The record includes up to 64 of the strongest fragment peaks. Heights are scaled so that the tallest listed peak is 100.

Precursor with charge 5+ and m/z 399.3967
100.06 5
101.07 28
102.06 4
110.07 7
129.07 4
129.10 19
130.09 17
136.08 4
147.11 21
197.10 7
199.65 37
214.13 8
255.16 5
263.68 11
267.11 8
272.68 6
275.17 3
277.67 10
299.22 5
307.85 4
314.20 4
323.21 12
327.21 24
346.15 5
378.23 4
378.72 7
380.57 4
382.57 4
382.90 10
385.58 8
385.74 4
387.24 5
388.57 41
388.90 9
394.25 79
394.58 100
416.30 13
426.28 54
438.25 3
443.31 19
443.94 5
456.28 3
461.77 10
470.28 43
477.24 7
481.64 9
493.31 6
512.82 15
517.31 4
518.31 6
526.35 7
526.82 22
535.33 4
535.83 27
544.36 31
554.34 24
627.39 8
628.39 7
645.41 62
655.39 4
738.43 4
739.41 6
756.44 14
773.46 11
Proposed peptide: HEPLQPSAHHSAEPAEAGK
Estimated probability: 60%
Annotated peaks: 101.07 imm. Q, 102.06 imm. E, 110.07 imm. H, 129.10 y1-H2O, 130.09 y1-NH3, 147.11 y1, 267.11 b2, 275.17 y3, 346.15 b3-H2O, 477.24 b4

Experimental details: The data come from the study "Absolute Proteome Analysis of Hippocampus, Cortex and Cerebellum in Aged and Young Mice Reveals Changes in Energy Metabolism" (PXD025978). Species of origin: Mus musculus. Proteolysis: trypsin. The peptide ions were fragmented by HCD; the mass spectrometer was Q Exactive HF.